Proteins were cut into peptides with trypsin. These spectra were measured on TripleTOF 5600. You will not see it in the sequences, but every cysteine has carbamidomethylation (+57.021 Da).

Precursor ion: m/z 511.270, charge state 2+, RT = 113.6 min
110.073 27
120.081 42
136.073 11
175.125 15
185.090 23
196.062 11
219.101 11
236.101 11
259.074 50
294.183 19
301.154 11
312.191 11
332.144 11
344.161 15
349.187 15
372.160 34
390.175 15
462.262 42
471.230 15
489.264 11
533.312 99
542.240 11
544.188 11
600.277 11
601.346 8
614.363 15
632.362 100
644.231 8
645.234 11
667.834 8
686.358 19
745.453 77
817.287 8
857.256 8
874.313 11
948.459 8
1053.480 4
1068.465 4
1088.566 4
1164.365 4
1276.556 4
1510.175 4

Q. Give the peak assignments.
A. 259.074: b2-H2O; 349.187: y3; 372.160: b3-H2O; 390.175: b3; 462.262: y4; 471.230: b4-H2O; 533.312: y5; 614.363: y6-H2O; 632.362: y6; 745.453: y7

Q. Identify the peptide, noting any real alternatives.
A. EM[+15.9949]IVALSSR
Certainty: secure, 99%

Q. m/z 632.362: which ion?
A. m/z 632.362 is identified as y6, representing the last 6 residues (VALSSR), charge 1+.

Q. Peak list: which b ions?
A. b3.